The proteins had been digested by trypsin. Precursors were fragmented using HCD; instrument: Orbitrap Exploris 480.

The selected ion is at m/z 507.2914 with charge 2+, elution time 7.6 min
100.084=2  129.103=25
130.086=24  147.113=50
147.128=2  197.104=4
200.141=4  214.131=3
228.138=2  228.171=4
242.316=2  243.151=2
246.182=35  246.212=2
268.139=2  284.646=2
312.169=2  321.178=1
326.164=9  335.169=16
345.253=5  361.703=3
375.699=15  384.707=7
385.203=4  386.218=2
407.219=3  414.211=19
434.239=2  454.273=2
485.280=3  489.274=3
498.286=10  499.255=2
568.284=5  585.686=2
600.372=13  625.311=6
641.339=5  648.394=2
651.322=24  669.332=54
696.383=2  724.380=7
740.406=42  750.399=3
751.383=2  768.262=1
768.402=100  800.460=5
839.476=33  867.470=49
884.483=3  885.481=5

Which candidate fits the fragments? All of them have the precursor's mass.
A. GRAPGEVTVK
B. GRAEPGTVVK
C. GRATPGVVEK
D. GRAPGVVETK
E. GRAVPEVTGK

B, i.e. GRAEPGTVVK. b and y ion matches: 10 for A, 15 for B, 6 for C, 5 for D and 5 for E.

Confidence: 0.99
Ion assignments: [(147.11, "y(1) +K"), (246.18, "y(2) +V"), (345.25, "y(3) +V"), (600.37, "y(6) +PGT"), (800.46, "y(8) +AE"), (214.13, "b(2) +GR"), (414.21, "b(4) +AE"), (568.28, "b(6) +PG"), (284.65, "b(6)^2+"), (669.33, "b(7) +T"), (335.17, "b(7)^2+"), (768.40, "b(8) +V"), (384.71, "b(8)^2+"), (867.47, "b(9) +V"), (434.24, "b(9)^2+"), (129.10, "y(1)-18"), (130.09, "y(1)-17"), (228.17, "y(2)-18"), (197.10, "b(2)-17"), (268.14, "b(3)-17"), (651.32, "b(7)-18"), (326.16, "b(7)-18^2+"), (750.40, "b(8)-18"), (751.38, "b(8)-17"), (375.70, "b(8)-18^2+"), (386.22, "a(4)"), (641.34, "a(7)"), (740.41, "a(8)"), (839.48, "a(9)"), (498.29, "p-18^2+")]